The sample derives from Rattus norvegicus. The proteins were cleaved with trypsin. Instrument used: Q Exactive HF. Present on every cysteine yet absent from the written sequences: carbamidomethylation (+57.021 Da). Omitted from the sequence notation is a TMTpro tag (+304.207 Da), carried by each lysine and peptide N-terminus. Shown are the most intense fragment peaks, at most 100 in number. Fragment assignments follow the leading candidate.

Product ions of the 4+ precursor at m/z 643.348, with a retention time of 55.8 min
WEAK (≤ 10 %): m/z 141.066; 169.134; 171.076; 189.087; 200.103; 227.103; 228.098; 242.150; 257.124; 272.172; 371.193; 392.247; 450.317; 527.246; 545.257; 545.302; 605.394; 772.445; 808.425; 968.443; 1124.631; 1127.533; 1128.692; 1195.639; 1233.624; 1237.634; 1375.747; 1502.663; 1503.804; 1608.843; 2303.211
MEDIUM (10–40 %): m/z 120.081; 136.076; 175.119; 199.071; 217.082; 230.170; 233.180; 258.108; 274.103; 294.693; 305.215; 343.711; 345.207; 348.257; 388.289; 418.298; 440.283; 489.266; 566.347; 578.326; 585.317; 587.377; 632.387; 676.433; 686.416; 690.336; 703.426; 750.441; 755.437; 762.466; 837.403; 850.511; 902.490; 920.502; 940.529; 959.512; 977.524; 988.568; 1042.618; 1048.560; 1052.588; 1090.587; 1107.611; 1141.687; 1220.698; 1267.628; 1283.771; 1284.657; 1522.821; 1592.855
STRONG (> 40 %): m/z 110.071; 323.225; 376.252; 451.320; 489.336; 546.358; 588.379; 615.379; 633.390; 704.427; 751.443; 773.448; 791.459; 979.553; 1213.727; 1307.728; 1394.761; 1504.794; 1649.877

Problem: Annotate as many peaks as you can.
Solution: y1 451.32, y2 588.38, y2++ 294.69, y3 751.44, y4 850.51, y5 979.55, y6 1107.61, y7 1220.70, y8 1307.73, y9 1394.76, y10 1522.82, b1 376.25, b2 489.34, b3 546.36, b4 633.39, b5 704.43, b6 791.46, b7 920.50, b8 977.52, b9 1048.56, y6-NH3 1090.59, y6-H2O++ 545.30, b4-H2O 615.38, b5-H2O 686.42, b6-H2O 773.45, b7-H2O 902.49, b8-H2O 959.51, a1 348.26, a4 605.39, a5 676.43, internal SE-CO 189.09, internal SE-H2O 199.07, internal AQ 200.10, internal SE 217.08, internal LQ 242.15, internal GAQ 257.12, internal QE 258.11, internal SEG 274.10, internal LQE 371.19, imm(H) 110.07, imm(Y) 136.08, intact tag 305.22

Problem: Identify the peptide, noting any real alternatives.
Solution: AIGSASEGAQSSLQEVYHK [99%]

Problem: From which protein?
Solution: Proteasome subunit alpha type-5 (Psma5, P34064), residues 169 to 187.

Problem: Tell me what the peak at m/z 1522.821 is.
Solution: Assignment for m/z 1522.821: y10, i.e. the last 10 residues (QSSLQEVYHK), charge 1+.

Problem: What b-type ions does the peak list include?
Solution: b1, b2, b3, b4, b5, b6, b7, b8 and b9.

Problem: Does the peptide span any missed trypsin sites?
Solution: The peptide contains none.